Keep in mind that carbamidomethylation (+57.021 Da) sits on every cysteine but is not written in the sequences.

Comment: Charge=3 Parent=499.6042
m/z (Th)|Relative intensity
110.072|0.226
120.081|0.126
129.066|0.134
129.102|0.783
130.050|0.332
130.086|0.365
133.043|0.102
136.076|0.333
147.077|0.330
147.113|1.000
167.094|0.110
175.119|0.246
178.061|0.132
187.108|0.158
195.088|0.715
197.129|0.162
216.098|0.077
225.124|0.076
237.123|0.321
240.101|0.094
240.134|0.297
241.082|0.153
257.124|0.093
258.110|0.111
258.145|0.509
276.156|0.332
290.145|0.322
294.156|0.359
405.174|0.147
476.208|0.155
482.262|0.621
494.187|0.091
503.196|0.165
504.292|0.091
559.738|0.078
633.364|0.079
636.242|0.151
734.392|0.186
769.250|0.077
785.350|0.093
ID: GHVLFRPTVSQQQ, probability 0.90
Formula: C66H105N21O19; Calculated mass: 1495.7896 Da; Explained intensity: 26%; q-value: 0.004; Measured neutral mass: 1495.791 Da; Order not fixed by the main ion series: G1-H2, L4-V9, S10-Q12
Annotated peaks: b2 (195.088) | b3 (294.156) | y1-NH3 (130.050) | y1 (147.077) | imm H (110.072) | y1-H2O (129.066) | imm F (120.081) | y2-NH3 (258.110) | a2 (167.094) | y2-H2O (257.124) | b9++ (504.292)

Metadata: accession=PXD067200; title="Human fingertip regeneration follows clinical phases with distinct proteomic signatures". Origin (species): Homo sapiens. Human fingertip amputations were treated with a silicone finger cap with a reservoir from which wound fluid was collected at regular intervals during regeneration. Wound fluid proteomes were profiled by gel-based LC-MS/MS to characterize four clinically defined regeneration phases (coagulation, hypergranulation, proliferation, epithelialization). Each wound fluid sample was separated on a gel and cut into several regions that were measured separately. The sample: material: wound fluid; clinical group: fingertip amputation wound; treatment: silicone finger cap. Digestion: trypsin. Analysis was carried out on Q Exactive HF.